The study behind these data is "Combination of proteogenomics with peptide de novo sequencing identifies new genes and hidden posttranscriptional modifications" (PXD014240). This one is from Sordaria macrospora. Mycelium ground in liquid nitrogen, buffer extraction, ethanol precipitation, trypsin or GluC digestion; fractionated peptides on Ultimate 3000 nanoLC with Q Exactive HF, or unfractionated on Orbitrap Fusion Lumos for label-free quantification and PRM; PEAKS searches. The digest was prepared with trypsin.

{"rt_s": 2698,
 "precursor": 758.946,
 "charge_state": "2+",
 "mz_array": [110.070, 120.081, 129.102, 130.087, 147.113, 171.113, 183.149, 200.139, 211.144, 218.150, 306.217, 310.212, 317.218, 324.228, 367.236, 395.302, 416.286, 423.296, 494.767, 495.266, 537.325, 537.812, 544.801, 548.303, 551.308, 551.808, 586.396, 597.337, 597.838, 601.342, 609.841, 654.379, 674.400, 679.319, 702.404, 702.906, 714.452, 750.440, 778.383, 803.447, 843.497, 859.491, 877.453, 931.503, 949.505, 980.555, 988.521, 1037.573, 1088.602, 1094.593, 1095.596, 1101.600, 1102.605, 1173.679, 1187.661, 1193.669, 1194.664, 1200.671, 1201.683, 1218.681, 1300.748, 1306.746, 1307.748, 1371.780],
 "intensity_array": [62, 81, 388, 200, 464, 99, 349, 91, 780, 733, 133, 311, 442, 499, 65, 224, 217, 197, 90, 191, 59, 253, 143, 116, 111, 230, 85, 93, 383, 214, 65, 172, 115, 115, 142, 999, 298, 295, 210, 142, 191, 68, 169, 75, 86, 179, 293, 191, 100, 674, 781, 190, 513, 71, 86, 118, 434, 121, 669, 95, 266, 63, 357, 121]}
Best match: LPLVGGHEGAGIVVAK, 99%
Molecular formula: C69H117N19O19; Monoisotopic mass: 1515.8773 Da; Matched intensity: 60%; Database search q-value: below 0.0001; Taxon: Sordaria macrospora; Order not fixed by the main ion series: G9-A10
Peak identities: H immonium = 110.070; y1-H2O = 129.102; y1-NH3 = 130.087; y1 = 147.113; internal GI = 171.113; a2 = 183.149; y2-H2O = 200.139; b2 = 211.144; y2 = 218.150; b3-H2O = 306.217; internal PLV = 310.212; y3 = 317.218; b3 = 324.228; internal PLVG = 367.236; a4 = 395.302; y4 = 416.286; b4 = 423.296; b11²⁺ = 494.767; b12²⁺ = 551.308; y6 = 586.396; y13²⁺ = 597.337; b7 = 674.400; y15²⁺ = 702.404; y8 = 714.452; prec-NH3²⁺ = 750.440; b8 = 803.447; y9 = 843.497; b10 = 931.503; y10 = 980.555; b11 = 988.521; y11 = 1037.573; y12 = 1094.593; y12 M+1 = 1095.596; b12 = 1101.600; y13 = 1193.669; b13 = 1200.671; y14 = 1306.746